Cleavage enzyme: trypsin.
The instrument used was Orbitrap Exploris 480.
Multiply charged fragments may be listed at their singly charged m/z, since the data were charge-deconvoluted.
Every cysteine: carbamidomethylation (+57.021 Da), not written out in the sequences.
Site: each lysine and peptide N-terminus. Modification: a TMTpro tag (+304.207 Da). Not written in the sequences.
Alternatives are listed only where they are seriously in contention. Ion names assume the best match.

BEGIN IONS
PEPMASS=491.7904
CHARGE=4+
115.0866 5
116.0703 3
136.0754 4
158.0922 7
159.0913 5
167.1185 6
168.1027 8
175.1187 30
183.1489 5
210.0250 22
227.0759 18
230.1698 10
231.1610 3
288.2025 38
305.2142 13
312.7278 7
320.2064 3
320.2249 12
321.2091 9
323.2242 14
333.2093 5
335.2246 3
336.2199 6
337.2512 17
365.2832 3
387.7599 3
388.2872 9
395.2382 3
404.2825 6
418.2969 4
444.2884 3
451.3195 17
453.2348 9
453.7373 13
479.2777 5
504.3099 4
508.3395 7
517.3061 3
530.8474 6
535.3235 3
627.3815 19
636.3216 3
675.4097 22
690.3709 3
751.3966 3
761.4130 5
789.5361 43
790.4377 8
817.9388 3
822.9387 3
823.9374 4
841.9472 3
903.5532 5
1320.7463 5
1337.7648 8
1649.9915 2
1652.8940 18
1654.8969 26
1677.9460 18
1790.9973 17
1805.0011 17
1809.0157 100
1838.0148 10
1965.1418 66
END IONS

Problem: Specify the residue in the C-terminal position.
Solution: Arginine [R].

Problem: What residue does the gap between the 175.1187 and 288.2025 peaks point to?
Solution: The gap is 113.0838, which matches leucine or isoleucine (L/I), residue mass 113.0841.

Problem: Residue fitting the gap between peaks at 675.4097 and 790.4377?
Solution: Observed 115.0280, residue mass 115.0269, matched to aspartate (D).

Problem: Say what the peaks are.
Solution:
m/z 175.1187: y1 +R
m/z 288.2025: y2 +L
m/z 627.3815: y5 +PIE
m/z 231.1610: b1++ +R
m/z 675.4097: b3 +VD
m/z 790.4377: b4 +D
m/z 453.2348: b5++ +D
m/z 1337.7648: b6 +K
m/z 158.0922: y1-NH3
m/z 1320.7463: b6-NH3
m/z 305.2142: tag ion

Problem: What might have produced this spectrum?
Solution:
#1 RVDDDKPIELR (very high, 99%)

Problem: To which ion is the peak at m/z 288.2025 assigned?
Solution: For m/z 288.2025, the assignment is y2: the last 2 residues (LR), charge 1+.

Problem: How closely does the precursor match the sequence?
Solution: A theoretical m/z of 491.7910 puts the error at -1.2 ppm.